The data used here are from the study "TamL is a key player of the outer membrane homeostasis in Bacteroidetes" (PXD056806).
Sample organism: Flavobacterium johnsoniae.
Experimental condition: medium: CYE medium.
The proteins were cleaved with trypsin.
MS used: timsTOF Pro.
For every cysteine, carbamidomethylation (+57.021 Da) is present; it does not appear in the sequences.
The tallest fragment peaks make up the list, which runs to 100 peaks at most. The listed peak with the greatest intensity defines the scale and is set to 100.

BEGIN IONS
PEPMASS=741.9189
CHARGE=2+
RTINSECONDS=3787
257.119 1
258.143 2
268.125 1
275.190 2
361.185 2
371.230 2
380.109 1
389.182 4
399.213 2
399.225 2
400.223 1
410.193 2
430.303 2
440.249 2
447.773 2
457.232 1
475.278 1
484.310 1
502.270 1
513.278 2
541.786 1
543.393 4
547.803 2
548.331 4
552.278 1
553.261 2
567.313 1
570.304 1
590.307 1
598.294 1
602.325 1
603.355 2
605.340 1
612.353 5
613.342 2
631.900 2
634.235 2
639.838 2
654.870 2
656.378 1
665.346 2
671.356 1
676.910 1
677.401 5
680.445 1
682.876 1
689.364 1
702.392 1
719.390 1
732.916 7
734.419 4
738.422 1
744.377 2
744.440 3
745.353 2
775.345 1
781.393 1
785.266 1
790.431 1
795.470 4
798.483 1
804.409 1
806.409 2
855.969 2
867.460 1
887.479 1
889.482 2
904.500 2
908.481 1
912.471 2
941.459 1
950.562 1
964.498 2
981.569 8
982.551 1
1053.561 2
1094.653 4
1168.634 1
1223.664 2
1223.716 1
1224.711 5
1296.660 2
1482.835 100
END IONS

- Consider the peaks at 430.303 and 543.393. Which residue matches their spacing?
  The residue matching the gap of 113.090 is leucine or isoleucine (L/I), residue mass 113.084.

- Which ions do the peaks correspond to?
  y4 430.303, y5 +L 543.393, y6 +H 680.445, y7 +D 795.470, y8 2+ +V 447.773, y9 +S 981.569, y10 +L 1094.653, y11 +E 1223.716, y11 2+ 612.353, b3 +MKE 389.182, b4 +L 502.270, b9 1053.561, b11 +LG 1223.664, y11-H2O 2+ 603.355, b6-NH3 671.356, a3 361.185, precursor-H2O 2+ 732.916, precursor 1482.835, internal KEL 371.230

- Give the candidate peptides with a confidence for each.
  MKELSVDHLLGIK
Conf.: confident, 99%

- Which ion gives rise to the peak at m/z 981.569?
  m/z 981.569 is labelled y9, which refers to the last 9 residues (SVDHLLGIK), charge 1+.

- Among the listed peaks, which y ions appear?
  y4, y5, y6, y7, y8, y9, y10 and y11.

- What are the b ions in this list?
  b3, b4, b9 and b11.

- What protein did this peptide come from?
  Aspartate carbamoyltransferase catalytic subunit (pyrB, A5FB79), residues 1 to 13.